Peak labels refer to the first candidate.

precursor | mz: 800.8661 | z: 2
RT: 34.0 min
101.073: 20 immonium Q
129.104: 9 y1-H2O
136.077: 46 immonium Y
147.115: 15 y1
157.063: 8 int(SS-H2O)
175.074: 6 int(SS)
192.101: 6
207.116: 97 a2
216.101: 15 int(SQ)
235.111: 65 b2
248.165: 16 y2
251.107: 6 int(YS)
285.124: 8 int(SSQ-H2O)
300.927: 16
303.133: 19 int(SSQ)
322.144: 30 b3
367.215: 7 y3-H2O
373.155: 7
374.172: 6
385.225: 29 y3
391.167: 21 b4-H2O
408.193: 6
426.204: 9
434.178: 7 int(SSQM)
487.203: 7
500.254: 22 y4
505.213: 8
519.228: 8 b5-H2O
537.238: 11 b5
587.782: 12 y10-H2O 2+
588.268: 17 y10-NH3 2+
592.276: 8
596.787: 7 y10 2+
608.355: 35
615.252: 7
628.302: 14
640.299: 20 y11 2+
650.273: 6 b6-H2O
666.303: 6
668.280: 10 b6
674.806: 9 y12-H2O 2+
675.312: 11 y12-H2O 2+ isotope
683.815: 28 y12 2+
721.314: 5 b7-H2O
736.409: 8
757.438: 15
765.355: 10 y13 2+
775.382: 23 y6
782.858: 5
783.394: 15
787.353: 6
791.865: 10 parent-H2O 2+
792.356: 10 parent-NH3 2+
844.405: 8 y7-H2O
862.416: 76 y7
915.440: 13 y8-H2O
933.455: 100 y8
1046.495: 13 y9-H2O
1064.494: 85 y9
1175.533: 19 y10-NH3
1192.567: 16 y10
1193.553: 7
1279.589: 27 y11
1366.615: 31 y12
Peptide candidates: {"AYSSQMASFQDHTK": "firm, 99%"}
Chemical formula: C68H101N19O24S; Theoretical neutral mass: 1599.6988 Da; Precursor mass error: +11.8 ppm; Explained intensity: 84%; Backbone bonds with an ion: 12 of 13; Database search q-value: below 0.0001; Observed mass: 1599.718 Da

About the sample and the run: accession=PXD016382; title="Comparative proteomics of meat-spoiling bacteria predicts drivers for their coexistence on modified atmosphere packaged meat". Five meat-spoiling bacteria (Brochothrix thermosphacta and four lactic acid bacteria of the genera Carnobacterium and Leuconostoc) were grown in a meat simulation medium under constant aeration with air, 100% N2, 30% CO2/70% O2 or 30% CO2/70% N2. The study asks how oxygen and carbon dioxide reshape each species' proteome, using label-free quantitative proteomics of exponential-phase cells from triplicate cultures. Digestion: trypsin. Instrument = Q Exactive HF-X; fragmentation = HCD.